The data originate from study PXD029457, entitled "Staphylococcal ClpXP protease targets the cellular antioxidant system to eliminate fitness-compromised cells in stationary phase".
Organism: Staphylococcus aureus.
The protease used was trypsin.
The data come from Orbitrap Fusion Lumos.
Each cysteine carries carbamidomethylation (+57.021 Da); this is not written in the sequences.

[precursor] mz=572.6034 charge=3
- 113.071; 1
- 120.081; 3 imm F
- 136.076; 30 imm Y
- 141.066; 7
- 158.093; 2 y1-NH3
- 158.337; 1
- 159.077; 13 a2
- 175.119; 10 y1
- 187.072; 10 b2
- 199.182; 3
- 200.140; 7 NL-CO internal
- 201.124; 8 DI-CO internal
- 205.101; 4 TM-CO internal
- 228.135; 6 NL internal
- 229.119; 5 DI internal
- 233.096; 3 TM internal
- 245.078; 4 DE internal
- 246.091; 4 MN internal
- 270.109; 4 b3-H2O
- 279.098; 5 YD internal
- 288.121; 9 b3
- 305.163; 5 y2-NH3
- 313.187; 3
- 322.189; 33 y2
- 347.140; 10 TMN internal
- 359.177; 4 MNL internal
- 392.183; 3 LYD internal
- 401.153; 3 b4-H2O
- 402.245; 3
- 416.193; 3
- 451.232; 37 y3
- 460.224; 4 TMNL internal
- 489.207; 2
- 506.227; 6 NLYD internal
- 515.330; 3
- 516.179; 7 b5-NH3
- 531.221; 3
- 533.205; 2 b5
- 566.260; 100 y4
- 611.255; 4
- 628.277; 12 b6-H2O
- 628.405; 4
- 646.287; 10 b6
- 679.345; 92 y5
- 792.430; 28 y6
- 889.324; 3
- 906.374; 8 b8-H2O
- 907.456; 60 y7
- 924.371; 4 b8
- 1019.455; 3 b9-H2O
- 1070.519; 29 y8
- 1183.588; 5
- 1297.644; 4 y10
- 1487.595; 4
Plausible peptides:
1. GETMNLYDIIDEFR | 0.99
Modified residues: none | Molecular formula: C75H114N18O26S | Calculated monoisotopic mass: 1714.7872 Da | Explained intensity: 92% | Protein match: Probable DNA-directed RNA polymerase subunit delta (rpoE, P66714) | Species: Staphylococcus aureus | Precursor neutral mass: 1714.788 Da | Order not shown by the fragments: G1-E2